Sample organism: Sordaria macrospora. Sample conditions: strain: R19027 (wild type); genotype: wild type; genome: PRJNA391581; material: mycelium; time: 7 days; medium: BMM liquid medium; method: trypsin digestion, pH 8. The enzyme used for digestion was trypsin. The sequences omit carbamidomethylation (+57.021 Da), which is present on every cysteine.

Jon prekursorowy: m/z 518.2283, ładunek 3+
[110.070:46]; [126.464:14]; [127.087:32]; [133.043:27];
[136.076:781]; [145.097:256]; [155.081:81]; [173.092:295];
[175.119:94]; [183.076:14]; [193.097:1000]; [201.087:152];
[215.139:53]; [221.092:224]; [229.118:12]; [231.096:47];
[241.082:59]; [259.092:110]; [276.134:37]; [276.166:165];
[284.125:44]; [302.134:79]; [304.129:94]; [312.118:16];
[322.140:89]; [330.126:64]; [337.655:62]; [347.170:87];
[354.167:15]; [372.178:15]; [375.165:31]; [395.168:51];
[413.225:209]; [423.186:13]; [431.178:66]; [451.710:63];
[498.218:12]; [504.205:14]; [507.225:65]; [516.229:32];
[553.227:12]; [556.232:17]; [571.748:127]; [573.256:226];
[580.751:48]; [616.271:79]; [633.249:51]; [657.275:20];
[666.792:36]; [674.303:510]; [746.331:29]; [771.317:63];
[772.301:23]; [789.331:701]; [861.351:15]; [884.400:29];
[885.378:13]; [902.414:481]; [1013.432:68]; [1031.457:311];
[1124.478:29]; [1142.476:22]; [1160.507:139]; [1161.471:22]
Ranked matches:
1. GYTAEELDTCHTR 99%
Modified residues: only the fixed ones
Precursor error: +0.5 ppm
Matched intensity: 94%
Organism: Sordaria macrospora
Precursor neutral mass: 1551.663 Da
Order taken from the database: G1-Y2
Explained peaks:
  193.10 a2
  136.08 Imm-Y
  789.33 y6
  674.30 y5
  902.41 y7
  1031.46 y8
  173.09 int. TA
  145.10 int. TA-CO
  573.26 y4
  221.09 b2
  413.23 y3
  276.17 y2
  201.09 int. AE
  1160.51 y9
  571.75 y9-H2O 2+
  259.09 int. EE
  175.12 y1
  304.13 b3-H2O
  322.14 b3
  155.08 int. TA-H2O
  302.13 int. TAE
  616.27 y10 2+
  431.18 int. TAEE
  507.23 y8-H2O 2+
  330.13 int. AEE
  771.32 y6-H2O
  451.71 y7 2+
  337.66 y5 2+
  241.08 int. EE-H2O
  633.25 b6-H2O
  395.17 y6 2+
  580.75 y9 2+
  231.10 int. EE-CO
  110.07 Imm-H
  284.13 int. TAE-H2O
  666.79 y11 2+
  516.23 y8 2+
  375.17 b4-H2O
  746.33 b7-H2O
  884.40 y7-H2O
  133.04 Imm-C(cam)
  772.30 y6-NH3
  657.28 y5-NH3
  556.23 y4-NH3
  312.12 int. AEE-H2O
  372.18 int. EEL
  354.17 int. EEL-H2O
  504.21 b5-H2O
  183.08 int. AE-H2O
  229.12 int. LD